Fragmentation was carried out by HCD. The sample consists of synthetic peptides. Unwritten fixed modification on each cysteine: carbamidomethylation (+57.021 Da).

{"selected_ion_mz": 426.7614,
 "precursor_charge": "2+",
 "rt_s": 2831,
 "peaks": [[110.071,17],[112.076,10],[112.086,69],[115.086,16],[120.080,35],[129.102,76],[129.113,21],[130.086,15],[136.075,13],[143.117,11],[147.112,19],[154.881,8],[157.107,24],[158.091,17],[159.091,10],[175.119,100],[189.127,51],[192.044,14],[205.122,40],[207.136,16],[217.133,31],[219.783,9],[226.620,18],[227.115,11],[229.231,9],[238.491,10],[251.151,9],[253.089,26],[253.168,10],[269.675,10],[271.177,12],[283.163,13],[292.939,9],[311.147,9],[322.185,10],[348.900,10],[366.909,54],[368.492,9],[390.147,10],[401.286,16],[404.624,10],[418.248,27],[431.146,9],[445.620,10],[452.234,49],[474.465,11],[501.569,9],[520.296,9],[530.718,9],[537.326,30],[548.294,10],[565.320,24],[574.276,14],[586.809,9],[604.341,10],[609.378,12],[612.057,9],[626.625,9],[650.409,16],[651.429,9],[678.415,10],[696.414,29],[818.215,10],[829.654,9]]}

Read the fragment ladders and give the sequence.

The precursor ion (m/z 426.7614, charge 2+) has a neutral mass of 851.508 Da.

y series | from C-terminus | start H2O + H+ (19.018):
y1 175.119: +156.101 = R
y3 401.286: +226.167 = a mass that would fit L/I + L/I
y5 609.378: +208.092 = perhaps A + H (order unknown)
y6 696.414: +87.036 = S
Whole peptide (MH+) minus the last y ion: 156.10 = R

b ladder as read from the N-terminus, with a proton (1.007) as the base:
b ion 452.234: +451.227 = a gap, left open
b ion 565.320: +113.086 = L/I
Last b -> MH+ - H2O (whole peptide): 269.18 = perhaps L/I + R (order unknown)

From b 565.320, y 175.119 and the neutral mass: 113.08 = L/I

These steps get as far as RS[208.092]LLR, leaving the gaps open. Any L could be I.

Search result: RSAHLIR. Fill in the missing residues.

The gap of 208.092 is AH, calculated 208.096.
Its calculated mass is 851.509 Da, and the precursor gives 851.508.

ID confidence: 99%
Ion assignments: 110.071 immonium H | 112.086 immonium R-NH3 | 129.113 a1 | 157.107 y1-H2O | 158.091 y1-NH3 | 175.119 y1 | 226.620 b4++ | 227.115 b2-NH3 | 269.675 y4++ | 271.177 y2-NH3 | 283.163 b5++ | 322.185 int AHL | 401.286 y3 | 418.248 precursor-NH3++ | 452.234 b4 | 537.326 a5 | 548.294 b5-NH3 | 565.320 b5 | 609.378 y5 | 696.414 y6